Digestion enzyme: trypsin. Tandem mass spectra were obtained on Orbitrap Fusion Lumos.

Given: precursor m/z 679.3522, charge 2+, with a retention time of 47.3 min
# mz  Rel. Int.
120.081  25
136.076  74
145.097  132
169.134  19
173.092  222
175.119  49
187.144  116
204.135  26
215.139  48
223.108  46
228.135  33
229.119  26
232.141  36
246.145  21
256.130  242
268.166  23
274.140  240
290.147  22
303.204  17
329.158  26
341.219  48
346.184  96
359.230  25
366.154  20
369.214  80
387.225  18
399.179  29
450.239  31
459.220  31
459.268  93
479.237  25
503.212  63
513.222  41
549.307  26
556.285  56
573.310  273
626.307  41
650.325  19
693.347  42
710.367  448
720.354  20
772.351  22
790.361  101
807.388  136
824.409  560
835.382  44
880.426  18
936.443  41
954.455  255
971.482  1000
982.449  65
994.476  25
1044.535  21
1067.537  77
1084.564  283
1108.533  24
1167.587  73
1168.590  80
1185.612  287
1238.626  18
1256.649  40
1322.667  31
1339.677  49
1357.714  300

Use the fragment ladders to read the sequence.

Precursor m/z 679.3522 at 2+ works out to 1356.690 Da neutral mass.

In the y series, reading runs from the C-terminus and begins at water plus a proton (19.018):
y1 175.119: +156.101 = R
y2 232.141: +57.022 = G
y3 346.184: +114.043 = N
y4 459.268: +113.084 = L/I
y5 573.310: +114.042 = N
y6 710.367: +137.057 = H
y7 824.409: +114.042 = N
y8 971.482: +147.073 = F
y9 1084.564: +113.082 = L/I
y10 1185.612: +101.048 = T
y11 1256.649: +71.037 = A
From the end of the y ladder to the whole peptide (MH+): 101.05 = T

Stepping through the b ions from the N-terminus, beginning from a proton (1.007):
b2 173.092: +172.085 = a gap (could be A + T, in either order)
b3 274.140: +101.048 = T
b4 387.225: +113.085 = L/I

The matching sequence is TATIFNHNINGR, which has a calculated mass of 1356.690 Da. Caveat: nothing in these steps tells L from I.

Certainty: 0.99
Fragment matches:
mz,ion
175.119,y1
232.141,y2
346.184,y3
459.268,y4
573.310,y5
710.367,y6
824.409,y7
971.482,y8
1084.564,y9
1185.612,y10
1256.649,y11
173.092,b2
274.140,b3
387.225,b4
329.158,y3-NH3
556.285,y5-NH3
693.347,y6-NH3
807.388,y7-NH3
954.455,y8-NH3
1067.537,y9-NH3
1168.590,y10-NH3
256.130,b3-H2O
369.214,b4-H2O
145.097,a2
246.145,a3
359.230,a4
187.144,int(TI-CO)
215.139,int(TI)
228.135,int(NI)
366.154,int(NHN)
399.179,int(FNH)
479.237,int(NHNI)
513.222,int(FNHN)
120.081,imm. F
Probable co-eluting peptide: YSGGGSDSVVM(+15.99)VGK (2+, m/z 679.82): y2 204.135, y3 303.204, y4 450.239, y5 549.307, y12 1108.533